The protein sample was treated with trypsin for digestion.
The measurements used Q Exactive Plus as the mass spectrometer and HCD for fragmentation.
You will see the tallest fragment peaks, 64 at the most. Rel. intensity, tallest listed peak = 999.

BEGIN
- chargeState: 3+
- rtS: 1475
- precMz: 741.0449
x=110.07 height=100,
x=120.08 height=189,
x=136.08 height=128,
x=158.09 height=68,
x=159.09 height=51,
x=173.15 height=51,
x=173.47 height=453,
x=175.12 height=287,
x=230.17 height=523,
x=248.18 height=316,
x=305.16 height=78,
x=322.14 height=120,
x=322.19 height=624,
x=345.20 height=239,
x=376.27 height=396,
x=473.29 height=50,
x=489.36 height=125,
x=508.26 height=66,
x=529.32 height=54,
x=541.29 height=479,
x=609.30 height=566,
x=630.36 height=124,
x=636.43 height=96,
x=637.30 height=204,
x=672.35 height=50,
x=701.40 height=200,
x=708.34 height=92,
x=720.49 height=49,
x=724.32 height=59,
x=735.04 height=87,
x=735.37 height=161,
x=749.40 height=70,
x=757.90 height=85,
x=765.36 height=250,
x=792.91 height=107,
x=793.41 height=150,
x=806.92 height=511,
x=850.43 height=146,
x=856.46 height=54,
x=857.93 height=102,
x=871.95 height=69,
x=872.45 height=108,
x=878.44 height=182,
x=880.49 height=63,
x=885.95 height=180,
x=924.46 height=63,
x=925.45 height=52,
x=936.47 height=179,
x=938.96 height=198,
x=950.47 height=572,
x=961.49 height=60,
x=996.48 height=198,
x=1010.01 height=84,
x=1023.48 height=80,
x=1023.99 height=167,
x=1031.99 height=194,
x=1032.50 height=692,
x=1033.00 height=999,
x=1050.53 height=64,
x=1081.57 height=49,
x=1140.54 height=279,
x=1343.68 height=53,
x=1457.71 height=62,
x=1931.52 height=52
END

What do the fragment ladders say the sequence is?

For the precursor at m/z 741.0449 in charge state 3+, the neutral mass is 2220.113 Da.

y series, reading in from the C-terminus, initial value water plus a proton (19.018):
y1 175.12: +156.10 = R
y2 322.19: +147.07 = F
y ion 609.30: +287.11 = possibly T + W (order not shown)
y ion 724.32: +115.02 = D
y ion 1343.68: +619.36 = a gap of unknown composition
The last y ion falls 877.44 short of MH+, which corresponds to a gap of unknown composition

b series, reading in from the N-terminus, initial value a proton (1.007):
b1 345.20: +344.19 = D with the terminal +229.16
b2 508.26: +163.06 = Y
b3 637.30: +129.04 = E
b4 708.34: +71.04 = A
b5 765.36: +57.02 = G
b6 878.44: +113.08 = L/I
b8 1140.54: +262.10 = possibly D + F, or M + M (order not shown)

Joining the ladders at b 1140.54 and y 724.32: 357.27 = K(+229.16)

Partial sequence: [+229.1629]-DYEAGL[262.10 Da]K[+229.1629]D[287.11 Da]FR. L is written for L/I.

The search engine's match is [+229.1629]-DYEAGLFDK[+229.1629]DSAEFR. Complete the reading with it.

The gap of 262.10 is FD, calculated 262.095.
The gap of 287.11 is SAE, calculated 287.112.
The whole peptide comes to 2220.110 Da, against 2220.113 measured.

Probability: 99%
Ions assigned: y_1+ at 175.12 | y_2+ at 322.19 | y_5+ at 609.30 | y_6+ at 724.32 | y_7++ at 541.29 | y_9+ at 1343.68 | y_9++ at 672.35 | y_12++ at 792.91 | y_14++ at 938.96 | b_1+ at 345.20 | b_2+ at 508.26 | b_3+ at 637.30 | b_4+ at 708.34 | b_5+ at 765.36 | b_6+ at 878.44 | b_8+ at 1140.54 | b_9++ at 749.40 | b_10++ at 806.92 | b_11++ at 850.43 | b_12++ at 885.95 | b_13++ at 950.47 | y_1-NH3+ at 158.09 | y_2-NH3+ at 305.16 | prec-H2O+++ at 735.04 | prec-NH3+++ at 735.37 | int. DK[+229.1629] at 473.29 | F immonium at 120.08 | Y immonium at 136.08 | whole tag at 230.17 | y_12++ M+1 at 793.41